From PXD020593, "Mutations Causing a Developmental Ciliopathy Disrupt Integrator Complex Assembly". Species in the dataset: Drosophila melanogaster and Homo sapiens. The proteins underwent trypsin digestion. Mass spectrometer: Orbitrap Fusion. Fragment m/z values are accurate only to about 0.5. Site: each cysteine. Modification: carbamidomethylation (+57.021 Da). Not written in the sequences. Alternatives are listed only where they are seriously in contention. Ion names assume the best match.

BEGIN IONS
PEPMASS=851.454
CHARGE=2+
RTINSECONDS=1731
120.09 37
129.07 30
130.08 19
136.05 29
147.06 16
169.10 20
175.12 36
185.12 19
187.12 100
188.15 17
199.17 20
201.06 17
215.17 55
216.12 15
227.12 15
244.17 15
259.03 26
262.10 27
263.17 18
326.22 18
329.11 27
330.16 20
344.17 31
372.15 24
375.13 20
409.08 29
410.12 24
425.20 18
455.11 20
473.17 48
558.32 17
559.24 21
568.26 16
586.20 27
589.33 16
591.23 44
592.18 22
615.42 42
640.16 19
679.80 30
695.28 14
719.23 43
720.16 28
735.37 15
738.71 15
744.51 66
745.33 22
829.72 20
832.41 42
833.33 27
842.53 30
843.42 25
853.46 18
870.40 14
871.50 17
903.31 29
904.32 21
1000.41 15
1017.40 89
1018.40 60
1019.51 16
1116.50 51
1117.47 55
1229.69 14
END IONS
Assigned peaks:
y1 175.12
y3 375.13
y5 591.23
y6 719.23
y7 832.41
y8 903.31
y9 1017.40
y10 1116.50
y11 1229.69
y11++ 615.42
y12++ 679.80
y13++ 744.51
b2 215.17
b3 344.17
b4 473.17
b5 586.20
b8 870.40
y9-NH3 1000.41
b3-H2O 326.22
b4-H2O 455.11
b5-H2O 568.26
b8-NH3 853.46
a2 187.12
a5 558.32
parent-H2O++ 842.53
y5 M+1 592.18
y7 M+1 833.33
y8 M+1 904.32
y9 M+1 1018.40
Peptide call: TIEELVNALKSEAER, 99%
Elemental formula: C72H124N20O27; Explained intensity: 58%; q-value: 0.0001; Protein: CIN85 and CD2AP related, isoform J (cindr, A0A0B4KI34); Protein positions: 909-923; Precursor neutral mass: 1700.893 Da; Order not shown by the fragments: T1-I2, S11-E12, A13-E14